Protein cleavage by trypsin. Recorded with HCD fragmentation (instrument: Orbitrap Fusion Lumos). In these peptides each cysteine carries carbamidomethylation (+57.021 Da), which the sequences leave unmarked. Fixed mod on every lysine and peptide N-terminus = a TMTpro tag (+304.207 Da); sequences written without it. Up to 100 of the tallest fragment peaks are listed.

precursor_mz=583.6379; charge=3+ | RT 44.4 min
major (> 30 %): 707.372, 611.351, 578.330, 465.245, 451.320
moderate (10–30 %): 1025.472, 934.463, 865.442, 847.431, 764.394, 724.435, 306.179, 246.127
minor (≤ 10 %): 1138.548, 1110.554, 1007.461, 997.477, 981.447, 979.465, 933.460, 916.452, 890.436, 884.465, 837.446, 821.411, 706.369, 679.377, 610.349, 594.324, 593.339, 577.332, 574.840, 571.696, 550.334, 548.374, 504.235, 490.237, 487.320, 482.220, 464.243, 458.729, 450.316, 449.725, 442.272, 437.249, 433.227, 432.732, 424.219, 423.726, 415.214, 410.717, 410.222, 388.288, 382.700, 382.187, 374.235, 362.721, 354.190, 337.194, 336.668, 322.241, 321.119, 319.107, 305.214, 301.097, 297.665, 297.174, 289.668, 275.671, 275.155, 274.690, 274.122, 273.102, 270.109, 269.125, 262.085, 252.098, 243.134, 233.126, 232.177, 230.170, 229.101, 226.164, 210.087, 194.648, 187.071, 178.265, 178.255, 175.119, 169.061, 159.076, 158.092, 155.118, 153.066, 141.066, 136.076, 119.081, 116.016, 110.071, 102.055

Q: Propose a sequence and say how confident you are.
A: CIEGTCICK, probability 0.99

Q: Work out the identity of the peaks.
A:
* 102.055 = imm(E)
* 141.066 = GT-H2O internal
* 159.076 = GT internal
* 169.061 = EG-H2O internal
* 187.071 = EG internal
* 226.164 = y1++
* 243.134 = IE internal
* 246.127 = CI-CO internal
* 262.085 = TC internal
* 274.122 = CI internal
* 297.665 = y2-NH3++
* 301.097 = GTC-H2O internal
* 305.214 = cleaved tag
* 306.179 = y2++
* 319.107 = GTC internal
* 362.721 = y3++
* 437.249 = a1+
* 451.320 = y1+
* 465.245 = b1+
* 550.334 = a2+
* 578.330 = b2+
* 593.339 = y2-H2O+
* 594.324 = y2-NH3+
* 611.351 = y2+
* 679.377 = a3+
* 707.372 = b3+
* 724.435 = y3+
* 764.394 = b4+
* 837.446 = a5+
* 847.431 = b5-H2O+
* 865.442 = b5+
* 884.465 = y4+
* 997.477 = a6+
* 1007.461 = b6-H2O+
* 1025.472 = b6+
* 1110.554 = a7+
* 1138.548 = b7+

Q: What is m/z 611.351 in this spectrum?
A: It is y2+ at m/z 611.351: the last 2 residues (CK), charge 1+.

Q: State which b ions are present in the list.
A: b1, b2, b3, b4, b5, b6 and b7.